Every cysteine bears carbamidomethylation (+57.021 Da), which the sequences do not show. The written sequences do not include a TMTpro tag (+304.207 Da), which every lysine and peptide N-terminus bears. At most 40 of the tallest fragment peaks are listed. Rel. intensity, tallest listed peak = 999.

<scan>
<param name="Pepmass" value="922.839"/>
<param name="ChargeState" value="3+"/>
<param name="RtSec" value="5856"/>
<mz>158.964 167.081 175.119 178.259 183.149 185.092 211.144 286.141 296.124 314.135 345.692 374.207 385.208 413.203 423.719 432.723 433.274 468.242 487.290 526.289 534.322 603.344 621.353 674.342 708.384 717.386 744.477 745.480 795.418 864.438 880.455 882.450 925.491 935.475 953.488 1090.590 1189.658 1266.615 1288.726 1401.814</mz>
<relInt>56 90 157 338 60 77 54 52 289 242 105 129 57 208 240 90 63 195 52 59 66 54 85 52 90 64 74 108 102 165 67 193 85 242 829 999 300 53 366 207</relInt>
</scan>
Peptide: GATSSSSAPSEVIVVPLYLVNTDR, probability 99%
Modified residues: only the fixed ones; Calculated monoisotopic mass: 2765.4772 Da; Share of listed intensity explained: 80%; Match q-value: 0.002; Observed mass: 2765.495 Da; Termini: one end was not made by the enzyme
Peak annotations:
167.081	PS-H2O internal
175.119	y1
183.149	PL-CO internal
185.092	PS internal
211.144	PL internal
296.124	PSE-H2O internal
314.135	PSE internal
374.207	PLY internal
413.203	PSEV internal
433.274	b2
487.290	PLYL internal
526.289	PSEVI internal
534.322	b3
603.344	b4-H2O
621.353	b4
708.384	b5
717.386	y6
795.418	b6
864.438	b7-H2O
880.455	y7
882.450	b7
925.491	a8
935.475	b8-H2O
953.488	b8
1090.590	y9
1189.658	y10
1266.615	b11
1288.726	y11
1401.814	y12

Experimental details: Sample from Mus musculus. Experimental condition: material: heart. Enzyme used for proteolysis: trypsin. Acquisition: HCD on Orbitrap Fusion Lumos.